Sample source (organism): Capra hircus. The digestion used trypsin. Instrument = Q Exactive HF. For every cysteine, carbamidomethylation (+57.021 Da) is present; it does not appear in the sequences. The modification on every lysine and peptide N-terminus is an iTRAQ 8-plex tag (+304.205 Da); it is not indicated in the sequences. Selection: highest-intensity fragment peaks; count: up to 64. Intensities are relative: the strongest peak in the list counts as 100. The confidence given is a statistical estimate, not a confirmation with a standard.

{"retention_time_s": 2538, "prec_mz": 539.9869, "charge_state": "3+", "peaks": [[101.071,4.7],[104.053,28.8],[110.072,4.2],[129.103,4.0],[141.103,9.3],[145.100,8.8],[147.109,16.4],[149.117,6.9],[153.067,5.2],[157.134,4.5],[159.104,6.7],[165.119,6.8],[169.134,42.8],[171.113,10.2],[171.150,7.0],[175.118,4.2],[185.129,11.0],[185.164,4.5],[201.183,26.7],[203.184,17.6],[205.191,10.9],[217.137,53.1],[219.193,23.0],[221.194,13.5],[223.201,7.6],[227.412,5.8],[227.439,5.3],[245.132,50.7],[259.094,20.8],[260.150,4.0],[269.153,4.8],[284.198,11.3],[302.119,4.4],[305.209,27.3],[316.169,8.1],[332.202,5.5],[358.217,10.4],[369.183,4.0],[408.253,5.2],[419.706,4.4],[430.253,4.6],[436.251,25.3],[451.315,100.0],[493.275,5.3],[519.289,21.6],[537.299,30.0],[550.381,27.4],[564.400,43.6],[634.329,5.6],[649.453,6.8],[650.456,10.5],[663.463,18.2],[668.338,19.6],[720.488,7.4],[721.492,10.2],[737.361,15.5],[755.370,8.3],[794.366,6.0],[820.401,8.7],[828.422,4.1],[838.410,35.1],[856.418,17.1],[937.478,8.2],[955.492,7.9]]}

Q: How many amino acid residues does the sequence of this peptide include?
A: Its length is 9 residues.

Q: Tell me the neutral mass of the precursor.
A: 1616.939 Da [(m/z − 1.00728) × 3].

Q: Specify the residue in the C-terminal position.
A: That is lysine (K).

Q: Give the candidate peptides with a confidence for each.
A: MTMSTVVLK
Reliability: 0.99

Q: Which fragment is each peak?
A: Imm-M 104.053, tag ion 305.209, a1+ 408.253, b1+ 436.251, y1+ 451.315, b2-H2O+ 519.289, b2+ 537.299, y2+ 564.400, y3+ 663.463, b3+ 668.338, b4-H2O+ 737.361, b4+ 755.370, a5+ 828.422, b5-H2O+ 838.410, b5+ 856.418, b6-H2O+ 937.478, b6+ 955.492

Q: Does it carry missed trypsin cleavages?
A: No missed sites.